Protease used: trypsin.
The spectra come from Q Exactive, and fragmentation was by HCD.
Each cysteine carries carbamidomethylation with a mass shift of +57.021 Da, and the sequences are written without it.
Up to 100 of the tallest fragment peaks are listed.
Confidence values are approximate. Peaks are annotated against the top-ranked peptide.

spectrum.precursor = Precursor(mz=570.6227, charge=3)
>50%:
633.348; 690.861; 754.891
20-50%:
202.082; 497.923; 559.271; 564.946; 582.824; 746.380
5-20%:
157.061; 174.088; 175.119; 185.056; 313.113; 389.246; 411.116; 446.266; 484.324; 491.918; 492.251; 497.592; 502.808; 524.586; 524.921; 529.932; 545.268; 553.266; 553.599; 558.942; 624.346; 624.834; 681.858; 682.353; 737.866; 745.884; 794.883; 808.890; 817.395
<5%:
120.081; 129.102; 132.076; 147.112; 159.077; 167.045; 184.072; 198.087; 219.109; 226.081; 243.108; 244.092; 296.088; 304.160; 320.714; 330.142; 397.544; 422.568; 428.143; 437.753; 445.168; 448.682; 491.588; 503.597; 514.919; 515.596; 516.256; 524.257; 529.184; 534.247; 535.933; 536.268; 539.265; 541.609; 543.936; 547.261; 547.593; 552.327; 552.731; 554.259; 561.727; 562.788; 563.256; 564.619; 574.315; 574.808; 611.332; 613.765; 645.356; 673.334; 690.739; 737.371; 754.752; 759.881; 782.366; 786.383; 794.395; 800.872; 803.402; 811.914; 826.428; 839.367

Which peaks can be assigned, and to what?
175.119: y1 +R, 484.324: y4 +PIV, 320.714: y5++ +R, 389.246: y6++ +H, 446.266: y7++ +N, 502.808: y8++ +L, 582.824: y9++ +C, 633.348: y10++ +T, 690.861: y11++ +D, 754.891: y12++ +Q, 503.597: y12+++, 811.914: y13++ +N, 541.609: y13+++, 202.082: b2 +SN, 330.142: b3 +Q, 445.168: b4 +D, 613.765: b10++, 437.753: y7-NH3++, 574.315: y9-NH3++, 624.346: y10-H2O++, 624.834: y10-NH3++, 681.858: y11-H2O++, 682.353: y11-NH3++, 745.884: y12-H2O++, 746.380: y12-NH3++, 803.402: y13-NH3++, 184.072: b2-H2O, 185.056: b2-NH3, 313.113: b3-NH3, 428.143: b4-NH3, 529.184: b5-NH3, 174.088: a2, 564.619: parent-H2O+++, 564.946: parent-NH3+++, 243.108: int NQ, 244.092: int QD

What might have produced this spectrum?
SNQDTCLNHRPIVR [high]